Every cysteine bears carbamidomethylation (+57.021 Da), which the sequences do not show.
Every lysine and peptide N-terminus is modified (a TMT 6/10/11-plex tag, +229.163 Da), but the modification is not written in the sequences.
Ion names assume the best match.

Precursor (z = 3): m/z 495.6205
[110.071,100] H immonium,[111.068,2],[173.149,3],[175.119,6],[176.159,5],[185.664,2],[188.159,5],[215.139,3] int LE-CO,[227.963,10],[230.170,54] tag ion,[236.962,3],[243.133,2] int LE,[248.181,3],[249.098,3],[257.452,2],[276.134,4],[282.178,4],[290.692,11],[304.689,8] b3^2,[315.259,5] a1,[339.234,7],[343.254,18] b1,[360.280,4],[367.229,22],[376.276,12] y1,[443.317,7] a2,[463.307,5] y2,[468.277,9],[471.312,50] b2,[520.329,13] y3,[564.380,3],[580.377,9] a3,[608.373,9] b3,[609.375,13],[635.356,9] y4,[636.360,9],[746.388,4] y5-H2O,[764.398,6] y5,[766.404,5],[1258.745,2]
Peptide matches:
1) LQHLEDGSK [confident, 99%]
Explained intensity: 69%
Backbone bonds with an ion: 8 of 8
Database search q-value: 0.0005
Protein's organism: Drosophila melanogaster

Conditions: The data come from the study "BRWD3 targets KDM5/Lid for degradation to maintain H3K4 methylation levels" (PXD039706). The sample was obtained from Drosophila melanogaster. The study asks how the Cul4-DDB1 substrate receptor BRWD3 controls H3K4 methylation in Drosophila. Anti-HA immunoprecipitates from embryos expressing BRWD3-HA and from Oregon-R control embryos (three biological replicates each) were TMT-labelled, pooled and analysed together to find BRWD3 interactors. Sample details: material: embryos; time: 18-24 h after egg laying; extract: anti-HA immunoprecipitation; mixed conditions: BRWD3-HA IP and Oregon-R control IP, 3 replicates each. Protease used: trypsin. Instrument and fragmentation method: Orbitrap Fusion, HCD.